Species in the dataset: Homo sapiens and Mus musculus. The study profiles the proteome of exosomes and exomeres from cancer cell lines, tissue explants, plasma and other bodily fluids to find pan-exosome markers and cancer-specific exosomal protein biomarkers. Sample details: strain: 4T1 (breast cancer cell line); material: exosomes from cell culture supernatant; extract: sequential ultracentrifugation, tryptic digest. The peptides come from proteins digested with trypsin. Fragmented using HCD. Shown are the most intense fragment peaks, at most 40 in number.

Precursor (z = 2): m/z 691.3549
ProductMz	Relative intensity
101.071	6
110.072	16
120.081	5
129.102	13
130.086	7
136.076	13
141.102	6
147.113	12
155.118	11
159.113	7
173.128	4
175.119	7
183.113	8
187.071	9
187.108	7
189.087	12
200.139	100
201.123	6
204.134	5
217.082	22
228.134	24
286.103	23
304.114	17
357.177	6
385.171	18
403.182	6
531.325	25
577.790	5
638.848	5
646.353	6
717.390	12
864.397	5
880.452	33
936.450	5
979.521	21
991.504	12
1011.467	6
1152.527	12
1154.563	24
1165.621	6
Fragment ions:
m/z 136.076: Y immonium
m/z 189.087: a2
m/z 217.082: b2
m/z 286.103: b3-H2O
m/z 304.114: b3
m/z 385.171: b4-H2O
m/z 403.182: b4
m/z 531.325: y4
m/z 646.353: y5
m/z 717.390: y6
m/z 880.452: y7
m/z 979.521: y8
m/z 1165.621: y10
Candidates, best first:
- SESVVYADIRKD - 0.99
Mods: none | Elemental formula: C59H96N16O22 | Monoisotopic mass: 1380.6885 Da | Precursor error: +4.9 ppm | Bond coverage: 7 of 11 | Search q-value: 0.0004 | Protein: Myelin protein zero-like protein 1 (Mpzl1, Q3TEW6) | Residues: 259-270 | Species: Mus musculus | Neutral mass: 1380.695 Da